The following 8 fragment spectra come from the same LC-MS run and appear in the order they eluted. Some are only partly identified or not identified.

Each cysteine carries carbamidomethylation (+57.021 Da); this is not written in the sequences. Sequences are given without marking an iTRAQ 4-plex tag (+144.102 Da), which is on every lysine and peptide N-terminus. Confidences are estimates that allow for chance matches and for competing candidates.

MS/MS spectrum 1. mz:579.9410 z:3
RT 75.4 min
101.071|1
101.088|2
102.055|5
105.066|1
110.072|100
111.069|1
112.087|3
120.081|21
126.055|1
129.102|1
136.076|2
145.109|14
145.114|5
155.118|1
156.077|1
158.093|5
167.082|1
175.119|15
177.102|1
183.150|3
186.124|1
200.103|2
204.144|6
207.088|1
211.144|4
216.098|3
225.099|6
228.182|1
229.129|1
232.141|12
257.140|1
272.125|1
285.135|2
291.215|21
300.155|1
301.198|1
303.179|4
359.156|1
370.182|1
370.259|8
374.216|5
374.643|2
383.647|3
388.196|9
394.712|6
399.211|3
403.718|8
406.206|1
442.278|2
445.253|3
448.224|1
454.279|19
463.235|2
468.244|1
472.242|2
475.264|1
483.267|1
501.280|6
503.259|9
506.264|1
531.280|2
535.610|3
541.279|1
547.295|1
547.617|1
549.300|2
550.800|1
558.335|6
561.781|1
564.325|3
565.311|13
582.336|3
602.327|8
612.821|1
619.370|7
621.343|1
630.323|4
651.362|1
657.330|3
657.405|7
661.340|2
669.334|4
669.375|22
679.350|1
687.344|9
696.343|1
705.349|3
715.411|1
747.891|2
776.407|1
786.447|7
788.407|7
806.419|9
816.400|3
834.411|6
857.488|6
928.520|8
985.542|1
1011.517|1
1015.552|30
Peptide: SSS(+79.97)LEGFHSQYK
Probability: 75%
Close rivals: SS(+79.97)SLEGFHSQYK - 20%
Fragment ions (top candidate): 291.215 y1; 454.279 y2; 582.336 y3; 669.375 y4; 403.718 y5++; 232.141 b1; 564.325 y3-H2O; 565.311 y3-NH3; 651.362 y4-H2O; 394.712 y5-H2O++; 468.244 y6-H2O++; 661.340 y10-H3PO4++; 388.196 b3-H3PO4; 501.280 b4-H3PO4; 630.323 b5-H3PO4; 687.344 b6-H3PO4; 834.411 b7-H3PO4; 204.144 a1; 207.088 HS-H2O internal; 216.098 SQ internal; 225.099 HS internal; 257.140 FH-CO internal; 285.135 FH internal; 300.155 LEG internal; 101.071 imm(Q); 102.055 imm(E); 110.072 imm(H); 120.081 imm(F); 136.076 imm(Y); 145.109 whole tag

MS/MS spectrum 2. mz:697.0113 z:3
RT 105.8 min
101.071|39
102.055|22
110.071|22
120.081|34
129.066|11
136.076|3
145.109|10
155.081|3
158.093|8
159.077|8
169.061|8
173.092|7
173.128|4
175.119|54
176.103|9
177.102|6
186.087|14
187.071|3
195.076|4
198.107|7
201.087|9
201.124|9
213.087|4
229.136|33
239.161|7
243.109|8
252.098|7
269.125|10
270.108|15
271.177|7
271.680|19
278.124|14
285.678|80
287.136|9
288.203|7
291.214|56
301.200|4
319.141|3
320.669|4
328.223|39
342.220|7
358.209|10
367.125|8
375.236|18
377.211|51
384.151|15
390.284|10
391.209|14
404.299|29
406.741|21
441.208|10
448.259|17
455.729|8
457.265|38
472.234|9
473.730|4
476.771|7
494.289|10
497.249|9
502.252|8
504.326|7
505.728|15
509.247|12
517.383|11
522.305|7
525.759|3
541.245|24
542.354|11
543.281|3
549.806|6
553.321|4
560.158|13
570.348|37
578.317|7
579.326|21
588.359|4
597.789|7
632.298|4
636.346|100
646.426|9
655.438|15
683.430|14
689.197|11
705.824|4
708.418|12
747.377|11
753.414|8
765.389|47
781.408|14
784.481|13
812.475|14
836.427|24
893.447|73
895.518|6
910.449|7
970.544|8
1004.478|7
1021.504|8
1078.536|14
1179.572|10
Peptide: RSS(+79.97)LIETGQGAEGGFSLR
Probability: 85%
Close rivals: RS(+79.97)SLIETGQGAEGGFSLR - 15%
Fragment ions (top candidate): 175.119 y1; 288.203 y2; 375.236 y3; 522.305 y4; 579.326 y5; 636.346 y6; 765.389 y7; 836.427 y8; 893.447 y9; 1021.504 y10; 1078.536 y11; 1179.572 y12; 278.124 b3++; 781.408 b5; 391.209 b5++; 910.449 b6; 455.729 b6++; 158.093 y1-NH3; 271.177 y2-NH3; 358.209 y3-NH3; 747.377 y7-H2O; 1004.478 y10-NH3; 502.252 y10-H2O++; 457.265 b3-H3PO4; 229.136 b3-H3PO4++; 570.348 b4-H3PO4; 285.678 b4-H3PO4++; 683.430 b5-H3PO4; 342.220 b5-H3PO4++; 812.475 b6-H3PO4; 406.741 b6-H3PO4++; 497.249 b7-H2O++; 970.544 b8-H3PO4; 525.759 b8-H2O++; 549.806 b9-H3PO4++; 578.317 b10-H3PO4++; 753.414 a5; 129.066 GA internal; 159.077 TG internal; 169.061 EG-H2O internal; 173.092 AE-CO internal; 173.128 SL-CO internal; 186.087 GQ internal; 187.071 EG internal; 201.087 AE internal; 201.124 SL internal; 243.109 GQG internal; 269.125 TGQ-H2O internal; 287.136 TGQ internal; 101.071 imm(Q); 102.055 imm(E); 120.081 imm(F); 145.109 whole tag

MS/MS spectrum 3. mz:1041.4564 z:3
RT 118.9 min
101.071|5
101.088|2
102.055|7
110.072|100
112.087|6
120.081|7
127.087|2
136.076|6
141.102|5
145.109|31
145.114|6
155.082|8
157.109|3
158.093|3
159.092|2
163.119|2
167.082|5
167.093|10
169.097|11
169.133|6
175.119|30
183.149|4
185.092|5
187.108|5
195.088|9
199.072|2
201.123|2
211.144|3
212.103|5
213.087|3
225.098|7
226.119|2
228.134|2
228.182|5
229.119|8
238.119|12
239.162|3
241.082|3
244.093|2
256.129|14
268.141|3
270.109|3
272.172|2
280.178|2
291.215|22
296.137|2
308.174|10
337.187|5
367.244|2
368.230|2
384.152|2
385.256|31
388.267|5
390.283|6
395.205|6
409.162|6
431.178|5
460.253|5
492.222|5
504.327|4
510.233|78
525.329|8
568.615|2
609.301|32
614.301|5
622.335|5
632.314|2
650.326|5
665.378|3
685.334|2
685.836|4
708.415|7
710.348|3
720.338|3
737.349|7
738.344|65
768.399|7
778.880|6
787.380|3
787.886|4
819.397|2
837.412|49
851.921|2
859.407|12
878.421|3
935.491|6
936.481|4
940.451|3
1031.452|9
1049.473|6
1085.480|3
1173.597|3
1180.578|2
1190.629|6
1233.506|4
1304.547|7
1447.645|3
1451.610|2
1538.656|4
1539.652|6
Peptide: YSDVEVPASVTGHSFASDGDSGTCS(+79.97)PLR
Probability: 60%
Close rivals: YSDVEVPASVTGHSFASDGDS(+79.97)GTCSPLR - 20%; YSDVEVPASVTGHSFAS(+79.97)DGDSGTCSPLR - 10%; YSDVEVPASVTGHSFASDGDSGT(+79.97)CSPLR - 10%
Fragment ions (top candidate): 175.119 y1; 385.256 y3; 308.174 b1; 395.205 b2; 510.233 b3; 609.301 b4; 738.344 b5; 837.412 b6; 787.380 b14++; 157.109 y1-H2O; 158.093 y1-NH3; 367.244 y3-H2O; 368.230 y3-NH3; 859.407 y8-H3PO4; 1031.452 y10-H3PO4; 1304.547 y13-H3PO4; 1538.656 y15-H3PO4; 492.222 b3-H2O; 720.338 b5-H2O; 819.397 b6-H2O; 1173.597 b10-H2O; 851.921 b15-H2O++; 280.178 a1; 710.348 a5; 141.102 PA-CO internal; 167.093 GH-CO internal; 169.097 PA internal; 183.149 PL-CO internal; 187.108 SV internal; 195.088 GH internal; 201.123 VT internal; 211.144 PL internal; 225.098 HS internal; 229.119 VE internal; 238.119 PAS-H2O internal; 256.129 PAS internal; 296.137 TGH internal; 431.178 SDVE internal; 102.055 imm(E); 110.072 imm(H); 112.087 imm(R-NH3); 120.081 imm(F); 136.076 imm(Y); 145.109 whole tag; 787.886 b14++ isotope; 1539.652 y15-H3PO4 isotope

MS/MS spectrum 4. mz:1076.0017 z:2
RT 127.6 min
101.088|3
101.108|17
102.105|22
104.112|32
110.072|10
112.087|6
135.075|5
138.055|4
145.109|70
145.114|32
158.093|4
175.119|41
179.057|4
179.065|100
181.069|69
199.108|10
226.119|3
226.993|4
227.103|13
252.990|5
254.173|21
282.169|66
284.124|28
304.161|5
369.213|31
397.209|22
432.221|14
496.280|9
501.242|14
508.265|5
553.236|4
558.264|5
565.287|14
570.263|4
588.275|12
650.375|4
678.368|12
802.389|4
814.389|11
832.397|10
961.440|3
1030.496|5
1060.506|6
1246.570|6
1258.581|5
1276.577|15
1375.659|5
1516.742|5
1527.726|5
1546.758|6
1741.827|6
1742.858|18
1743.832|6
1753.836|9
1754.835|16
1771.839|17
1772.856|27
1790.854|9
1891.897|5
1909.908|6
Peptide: HPEGIVSEVEMLSS(+79.97)QER
Probability: 95%
Fragment ions: 175.119 y1; 304.161 y2; 432.221 y3; 282.169 b1; 508.265 b3; 565.287 b4; 678.368 b5; 158.093 y1-NH3; 501.242 y4-H3PO4; 588.275 y5-H3PO4; 832.397 y7-H3PO4; 961.440 y8-H3PO4; 1060.506 y9-H3PO4; 1276.577 y11-H3PO4; 1375.659 y12-H3PO4; 254.173 a1; 650.375 a5; 284.124 PEG internal; 397.209 PEGI internal; 496.280 PEGIV internal; 110.072 imm(H); 112.087 imm(R-NH3); 145.109 whole tag

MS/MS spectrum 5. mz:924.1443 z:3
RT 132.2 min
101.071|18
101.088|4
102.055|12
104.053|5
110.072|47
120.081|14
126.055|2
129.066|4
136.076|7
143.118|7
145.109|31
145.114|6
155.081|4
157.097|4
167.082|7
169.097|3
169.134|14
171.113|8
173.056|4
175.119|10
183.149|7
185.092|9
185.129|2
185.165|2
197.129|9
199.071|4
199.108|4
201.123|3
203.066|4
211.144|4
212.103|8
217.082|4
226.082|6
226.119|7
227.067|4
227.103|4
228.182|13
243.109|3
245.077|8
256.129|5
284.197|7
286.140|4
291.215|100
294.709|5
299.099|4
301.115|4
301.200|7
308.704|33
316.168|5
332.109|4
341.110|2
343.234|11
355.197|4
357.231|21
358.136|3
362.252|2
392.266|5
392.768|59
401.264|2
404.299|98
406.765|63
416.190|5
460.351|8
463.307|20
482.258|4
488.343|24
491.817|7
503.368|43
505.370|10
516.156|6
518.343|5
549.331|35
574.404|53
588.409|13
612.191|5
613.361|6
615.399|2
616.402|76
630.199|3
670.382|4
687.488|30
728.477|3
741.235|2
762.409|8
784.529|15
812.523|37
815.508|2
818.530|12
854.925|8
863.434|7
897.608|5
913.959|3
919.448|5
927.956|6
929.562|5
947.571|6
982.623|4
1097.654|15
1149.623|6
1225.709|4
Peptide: AKQPVIGDQNS(+79.97)DSDEMLAVLK
Probability: 95%
Fragment ions: 291.215 y1; 404.299 y2; 503.368 y3; 574.404 y4; 687.488 y5; 818.530 y6; 947.571 y7; 1149.623 y9; 488.343 b2; 616.402 b3; 308.704 b3++; 357.231 b4++; 812.523 b5; 406.765 b5++; 463.307 b6++; 982.623 b7; 491.817 b7++; 1097.654 b8; 549.331 b8++; 1225.709 b9; 613.361 b9++; 670.382 b10++; 929.562 y7-H2O; 762.409 b12-H3PO4++; 863.434 b14-H3PO4++; 927.956 b15-H3PO4++; 460.351 a2; 588.409 a3; 784.529 a5; 143.118 IG-CO internal; 169.134 PV-CO internal; 171.113 IG internal; 173.056 GD internal; 185.129 LA internal; 197.129 PV internal; 203.066 DS internal; 217.082 DE-CO internal; 226.119 QP internal; 227.067 DE-H2O internal; 243.109 QN internal; 245.077 DE internal; 284.197 LAV internal; 286.140 IGD internal; 301.115 GDQ internal; 316.168 MLA internal; 332.109 SDE internal; 358.136 DQN internal; 401.264 KQ internal; 482.258 PVIGD internal; 101.071 imm(Q); 102.055 imm(E); 104.053 imm(M); 145.109 whole tag

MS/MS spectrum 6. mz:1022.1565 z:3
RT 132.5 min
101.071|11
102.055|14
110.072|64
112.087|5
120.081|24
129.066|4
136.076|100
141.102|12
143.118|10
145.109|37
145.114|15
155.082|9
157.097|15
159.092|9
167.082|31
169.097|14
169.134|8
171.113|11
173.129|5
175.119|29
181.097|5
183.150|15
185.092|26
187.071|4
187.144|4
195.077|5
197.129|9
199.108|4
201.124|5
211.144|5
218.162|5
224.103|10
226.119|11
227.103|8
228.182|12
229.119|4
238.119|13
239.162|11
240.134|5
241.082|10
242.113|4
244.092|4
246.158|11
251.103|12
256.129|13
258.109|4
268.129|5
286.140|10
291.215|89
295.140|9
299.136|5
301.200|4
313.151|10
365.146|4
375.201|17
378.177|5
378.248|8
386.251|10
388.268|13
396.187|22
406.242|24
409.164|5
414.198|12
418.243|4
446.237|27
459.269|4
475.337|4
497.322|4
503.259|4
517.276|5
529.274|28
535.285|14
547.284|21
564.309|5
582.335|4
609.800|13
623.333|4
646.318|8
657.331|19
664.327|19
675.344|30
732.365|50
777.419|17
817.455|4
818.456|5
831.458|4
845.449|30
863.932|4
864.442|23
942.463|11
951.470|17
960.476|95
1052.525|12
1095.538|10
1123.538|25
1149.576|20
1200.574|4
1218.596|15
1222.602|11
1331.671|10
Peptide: TEATQGLDYVPSAGTIS(+79.97)PTSSLEEDK
Probability: 95%
Fragment ions: 291.215 y1; 406.242 y2; 535.285 y3; 664.327 y4; 777.419 y5; 864.442 y6; 951.470 y7; 1052.525 y8; 1149.576 y9; 246.158 b1; 375.201 b2; 446.237 b3; 547.284 b4; 675.344 b5; 732.365 b6; 845.449 b7; 960.476 b8; 1123.538 b9; 1222.602 b10; 517.276 y3-H2O; 646.318 y4-H2O; 1218.596 y10-H3PO4; 609.800 y10-H3PO4++; 1331.671 y11-H3PO4; 529.274 b4-H2O; 657.331 b5-H2O; 942.463 b8-H2O; 218.162 a1; 418.243 a3; 817.455 a7; 1095.538 a9; 129.066 AG internal; 143.118 GL-CO internal; 157.097 PS-CO internal; 167.082 PS-H2O internal; 169.134 VP-CO internal; 171.113 GL internal; 173.129 SL-CO internal; 181.097 PT-H2O internal; 185.092 PS internal; 197.129 VP internal; 199.108 PT internal; 201.124 SL internal; 229.119 LD internal; 238.119 PSA-H2O internal; 256.129 PSA internal; 286.140 GLD internal; 313.151 PSAG internal; 414.198 QGLD internal; 101.071 imm(Q); 102.055 imm(E); 136.076 imm(Y); 145.109 whole tag

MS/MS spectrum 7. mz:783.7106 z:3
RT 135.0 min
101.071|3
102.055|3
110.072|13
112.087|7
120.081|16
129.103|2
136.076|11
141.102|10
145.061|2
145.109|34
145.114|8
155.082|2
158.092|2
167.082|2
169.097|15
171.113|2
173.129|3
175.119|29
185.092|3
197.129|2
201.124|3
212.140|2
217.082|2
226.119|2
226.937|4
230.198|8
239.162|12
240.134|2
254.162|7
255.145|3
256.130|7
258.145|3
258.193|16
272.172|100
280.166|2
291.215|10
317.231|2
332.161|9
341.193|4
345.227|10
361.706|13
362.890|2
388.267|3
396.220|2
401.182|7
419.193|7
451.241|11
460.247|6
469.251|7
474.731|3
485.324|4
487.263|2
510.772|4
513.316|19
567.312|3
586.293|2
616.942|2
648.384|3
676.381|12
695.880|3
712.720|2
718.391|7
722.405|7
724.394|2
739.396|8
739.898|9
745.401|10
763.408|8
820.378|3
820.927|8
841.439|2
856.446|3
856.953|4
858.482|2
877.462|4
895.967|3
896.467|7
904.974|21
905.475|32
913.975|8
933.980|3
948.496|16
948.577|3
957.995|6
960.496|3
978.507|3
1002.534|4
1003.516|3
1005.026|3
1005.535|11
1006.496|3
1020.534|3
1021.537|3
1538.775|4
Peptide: LSPAYSLGSLTGAS(+79.97)PRQS(+79.97)PR
Probability: 90%
Close rivals: LSPAYSLGSLT(+79.97)GASPRQS(+79.97)PR - 5%
Fragment ions (top candidate): 175.119 y1; 272.172 y2; 820.378 y6; 258.193 b1; 345.227 b2; 513.316 b4; 676.381 b5; 763.408 b6; 1020.534 b9; 158.092 y1-NH3; 254.162 y2-H2O; 255.145 y2-NH3; 341.193 y3-H3PO4; 469.251 y4-H3PO4; 722.405 y6-H3PO4; 361.706 y6-H3PO4++; 745.401 b6-H2O; 858.482 b7-H2O; 1002.534 b9-H2O; 230.198 a1; 317.231 a2; 485.324 a4; 648.384 a5; 240.134 SLG-H2O internal; 256.130 SPA internal; 258.145 SLG internal; 332.161 PAY internal; 419.193 SPAY internal; 101.071 imm(Q); 112.087 imm(R-NH3); 136.076 imm(Y); 145.109 whole tag; 1021.537 b9 isotope

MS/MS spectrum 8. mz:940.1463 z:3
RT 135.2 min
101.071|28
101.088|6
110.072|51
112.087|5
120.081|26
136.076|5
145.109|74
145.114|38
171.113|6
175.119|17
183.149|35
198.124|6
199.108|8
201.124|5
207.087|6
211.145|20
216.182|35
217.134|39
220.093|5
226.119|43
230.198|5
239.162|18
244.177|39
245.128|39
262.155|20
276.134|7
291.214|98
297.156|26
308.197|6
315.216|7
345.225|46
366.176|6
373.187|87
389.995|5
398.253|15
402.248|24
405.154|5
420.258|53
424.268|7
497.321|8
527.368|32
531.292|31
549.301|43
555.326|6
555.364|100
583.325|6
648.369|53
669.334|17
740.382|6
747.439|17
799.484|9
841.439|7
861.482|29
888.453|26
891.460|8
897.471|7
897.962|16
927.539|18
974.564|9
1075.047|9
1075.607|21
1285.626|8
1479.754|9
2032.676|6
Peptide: VTPLPFQPQASS(+79.97)HETLNVVEEK
Probability: 50%
Close rivals: VTPLPFQPQAS(+79.97)SHETLNVVEEK - 45%
Fragment ions (top candidate): 291.214 y1; 420.258 y2; 549.301 y3; 648.369 y4; 747.439 y5; 861.482 y6; 974.564 y7; 1075.607 y8; 244.177 b1; 345.225 b2; 555.364 b4; 799.484 b6; 927.539 b7; 402.248 y2-H2O; 531.292 y3-H2O; 897.471 y15-H3PO4++; 424.268 b3-H2O; 216.182 a1; 527.368 a4; 171.113 TP-CO internal; 183.149 PL-CO internal; 198.124 QP-CO internal; 199.108 TP internal; 211.145 PL internal; 217.134 PF-CO internal; 226.119 QP internal; 245.128 PF internal; 276.134 FQ internal; 297.156 PQA internal; 308.197 PLP internal; 373.187 PFQ internal; 583.325 PLPFQ internal; 669.334 PFQPQA internal; 101.071 imm(Q); 110.072 imm(H); 120.081 imm(F); 145.109 whole tag

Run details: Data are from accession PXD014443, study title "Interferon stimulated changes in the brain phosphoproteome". Species sampled: Mus musculus. Urea/thiourea lysis, reduction/alkylation, trypsin digestion, 4-plex iTRAQ labelling, phosphopeptide enrichment into single, multi and non-phosphorylated pools, offline HILIC fractionation (10 fractions), DDA on Q Exactive Plus. Sample conditions: material: primary astrocytes; extract: singly phosphorylated peptides; fraction: 2. Digestion: trypsin.